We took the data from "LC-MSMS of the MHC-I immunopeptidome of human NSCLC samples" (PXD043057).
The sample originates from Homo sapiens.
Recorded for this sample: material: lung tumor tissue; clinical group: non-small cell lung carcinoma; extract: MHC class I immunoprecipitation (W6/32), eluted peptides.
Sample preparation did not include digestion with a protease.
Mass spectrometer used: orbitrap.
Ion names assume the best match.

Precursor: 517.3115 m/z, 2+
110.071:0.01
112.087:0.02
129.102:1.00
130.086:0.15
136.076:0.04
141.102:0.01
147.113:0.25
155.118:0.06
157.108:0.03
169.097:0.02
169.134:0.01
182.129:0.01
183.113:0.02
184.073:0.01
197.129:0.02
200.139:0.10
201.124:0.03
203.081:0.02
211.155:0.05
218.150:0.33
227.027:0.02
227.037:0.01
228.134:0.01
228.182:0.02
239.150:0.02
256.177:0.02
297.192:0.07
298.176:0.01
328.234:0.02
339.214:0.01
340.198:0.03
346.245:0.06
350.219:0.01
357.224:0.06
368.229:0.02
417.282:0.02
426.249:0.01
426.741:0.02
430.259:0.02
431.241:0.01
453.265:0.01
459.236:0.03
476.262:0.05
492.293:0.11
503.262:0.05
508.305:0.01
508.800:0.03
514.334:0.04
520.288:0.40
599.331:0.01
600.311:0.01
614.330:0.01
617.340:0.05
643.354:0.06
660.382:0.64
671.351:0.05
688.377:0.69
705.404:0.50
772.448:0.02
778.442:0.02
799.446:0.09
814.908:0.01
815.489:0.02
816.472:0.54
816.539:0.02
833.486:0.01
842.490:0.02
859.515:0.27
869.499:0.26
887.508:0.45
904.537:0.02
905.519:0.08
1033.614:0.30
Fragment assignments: y1 = 147.113, y2 = 218.150, y3 = 346.245, y4 = 417.282, y5 = 514.334, y7 = 778.442, b2 = 256.177, b3 = 357.224, b4 = 520.288, b5 = 617.340, b6 = 688.377, b7 = 816.472, b8 = 887.508, y1-H2O = 129.102, y1-NH3 = 130.086, y2-H2O = 200.139, y2-NH3 = 201.124, y3-H2O = 328.234, y8-H2O^2 = 430.259, b2-NH3 = 239.150, b3-H2O = 339.214, b3-NH3 = 340.198, b4-NH3 = 503.262, b5-H2O = 599.331, b5-NH3 = 600.311, b6-NH3 = 671.351, b7-NH3 = 799.446, b8-H2O = 869.499, a2 = 228.182, a4 = 492.293, a6 = 660.382, a8 = 859.515, precursor-H2O^2 = 508.305, precursor-NH3^2 = 508.800, precursor = 1033.614, internal-PA-CO = 141.102, internal-PA = 169.097, internal-PAK = 297.192, internal-PAKA = 368.229, imm R-NH3 = 112.087, imm Y = 136.076
Candidate peptides: {"RVTYPAKAK": "confident, 99%"}
Formula: C47H80N14O12; Calculated monoisotopic mass: 1032.6080 Da; Bond coverage: 7 of 8; From protein: Dolichyl-diphosphooligosaccharide--protein glycosyltransferase subunit 2 (RPN2, P04844); Taxon: Homo sapiens; Neutral mass: 1032.608 Da